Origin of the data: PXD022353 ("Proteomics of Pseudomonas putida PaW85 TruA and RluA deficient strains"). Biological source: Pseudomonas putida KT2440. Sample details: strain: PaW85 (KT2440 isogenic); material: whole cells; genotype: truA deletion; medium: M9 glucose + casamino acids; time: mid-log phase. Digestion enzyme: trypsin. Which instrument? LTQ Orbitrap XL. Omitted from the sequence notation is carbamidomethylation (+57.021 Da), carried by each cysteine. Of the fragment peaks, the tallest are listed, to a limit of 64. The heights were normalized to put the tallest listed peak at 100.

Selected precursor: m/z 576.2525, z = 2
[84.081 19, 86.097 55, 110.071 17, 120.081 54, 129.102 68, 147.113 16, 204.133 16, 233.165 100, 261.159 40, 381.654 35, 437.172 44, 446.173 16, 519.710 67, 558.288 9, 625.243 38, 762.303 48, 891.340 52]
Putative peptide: LFEHCCTGK (99%)
Molecular formula: C48H74N14O15S2; Mass error: +0.4 ppm; Backbone bonds with an ion: 6 of 8; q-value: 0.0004; Source protein: Type VI secretion system effector, Hcp1 family (PP_3089, Q88IB0); Location: 79-87; Residues whose order the peaks leave open: C5-T7
Marked peaks:
84.081	imm. K-NH3
86.097	imm. L/I
110.071	imm. H
120.081	imm. F
129.102	y1-H2O+
147.113	y1+
204.133	y2+
233.165	a2+
261.159	b2+
381.654	y6++
437.172	y7-H2O++
446.173	y7++
519.710	y8++
625.243	y5+
762.303	y6+
891.340	y7+